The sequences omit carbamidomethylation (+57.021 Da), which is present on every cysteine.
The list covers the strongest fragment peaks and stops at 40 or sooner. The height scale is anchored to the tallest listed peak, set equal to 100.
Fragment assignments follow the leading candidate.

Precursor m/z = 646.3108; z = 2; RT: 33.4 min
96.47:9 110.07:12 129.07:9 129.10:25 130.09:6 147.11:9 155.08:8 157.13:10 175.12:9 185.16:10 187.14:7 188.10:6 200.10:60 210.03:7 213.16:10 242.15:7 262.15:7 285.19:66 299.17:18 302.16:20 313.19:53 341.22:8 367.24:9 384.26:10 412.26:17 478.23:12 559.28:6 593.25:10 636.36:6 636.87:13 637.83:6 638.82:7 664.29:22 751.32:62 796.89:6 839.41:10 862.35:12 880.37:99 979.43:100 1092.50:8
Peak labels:
b_2	129.07
y_1	175.12
internal IV-CO	185.16
b_3	200.10
internal IV	213.16
internal GAI	242.15
y_2	262.15
a_4	285.19
b_4	313.19
internal GAIV	341.22
a_5	384.26
b_5	412.26
y_4	478.23
y_5	593.25
y_6	664.29
y_7	751.32
y_8-H2O	862.35
y_8	880.37
y_9	979.43
Putative peptide: AGAIVESADESSR (confident, 99%)
PTMs: none
Monoisotopic mass: 1290.6052 Da
Intensity explained: 74%
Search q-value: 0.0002
Protein: Gbf-1 (WBGene00281507, A0A2A6CEE9)
Position in protein: 772-784
Species: Pristionchus pacificus
Precursor neutral mass: 1290.607 Da

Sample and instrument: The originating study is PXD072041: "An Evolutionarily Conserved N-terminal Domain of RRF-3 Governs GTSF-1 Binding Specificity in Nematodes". Organisms in this study: Caenorhabditis briggsae and Pristionchus pacificus. Gravid adult lysate immunoprecipitation; short SDS-PAGE run, in-gel trypsin digestion, StageTip desalting; nano-LC C18 94 min gradient on Q Exactive Plus, top 10 data-dependent acquisition, label-free quantification with MaxQuant. Proteins were cut into peptides with trypsin. Precursors were fragmented using HCD; instrument: Q Exactive Plus.